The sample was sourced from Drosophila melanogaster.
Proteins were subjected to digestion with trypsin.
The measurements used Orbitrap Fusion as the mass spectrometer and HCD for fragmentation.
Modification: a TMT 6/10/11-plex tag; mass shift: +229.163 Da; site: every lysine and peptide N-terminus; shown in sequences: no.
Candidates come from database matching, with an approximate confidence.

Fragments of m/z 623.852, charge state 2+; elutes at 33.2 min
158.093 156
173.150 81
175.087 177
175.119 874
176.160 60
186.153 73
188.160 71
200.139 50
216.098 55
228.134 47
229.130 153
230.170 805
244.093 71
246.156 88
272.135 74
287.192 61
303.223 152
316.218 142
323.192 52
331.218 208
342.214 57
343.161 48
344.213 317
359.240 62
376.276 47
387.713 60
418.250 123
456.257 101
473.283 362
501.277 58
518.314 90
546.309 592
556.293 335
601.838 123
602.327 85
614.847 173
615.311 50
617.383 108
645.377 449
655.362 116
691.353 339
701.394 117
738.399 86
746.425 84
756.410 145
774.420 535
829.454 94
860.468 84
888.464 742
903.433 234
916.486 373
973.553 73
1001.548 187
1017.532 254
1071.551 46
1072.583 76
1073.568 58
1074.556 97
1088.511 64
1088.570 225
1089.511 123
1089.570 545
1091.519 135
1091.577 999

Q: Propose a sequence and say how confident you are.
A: TSQVENLAR
Match probability: 0.99

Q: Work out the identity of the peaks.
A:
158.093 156 y1-NH3
173.150 81 unassigned
175.087 177 unassigned
175.119 874 y1
176.160 60 unassigned
186.153 73 unassigned
188.160 71 unassigned
200.139 50 QV-CO internal
216.098 55 SQ internal
228.134 47 QV internal
229.130 153 y2-NH3
230.170 805 tag ion
244.093 71 EN internal
246.156 88 y2
272.135 74 unassigned
287.192 61 unassigned
303.223 152 a1
316.218 142 unassigned
323.192 52 unassigned
331.218 208 b1
342.214 57 y3-NH3
343.161 48 VEN internal
344.213 317 unassigned
359.240 62 y3
376.276 47 unassigned
387.713 60 unassigned
418.250 123 b2
456.257 101 y4-NH3
473.283 362 y4
501.277 58 unassigned
518.314 90 a3
546.309 592 b3
556.293 335 unassigned
601.838 123 unassigned
602.327 85 y5
614.847 173 p-H2O(2+)
615.311 50 unassigned
617.383 108 a4
645.377 449 b4
655.362 116 unassigned
691.353 339 unassigned
701.394 117 y6
738.399 86 unassigned
746.425 84 a5
756.410 145 b5-H2O
774.420 535 b5
829.454 94 y7
860.468 84 a6
888.464 742 b6
903.433 234 unassigned
916.486 373 y8
973.553 73 a7
1001.548 187 b7
1017.532 254 unassigned
1071.551 46 unassigned
1072.583 76 b8
1073.568 58 unassigned
1074.556 97 unassigned
1088.511 64 unassigned
1088.570 225 unassigned
1089.511 123 unassigned
1089.570 545 unassigned
1091.519 135 unassigned
1091.577 999 unassigned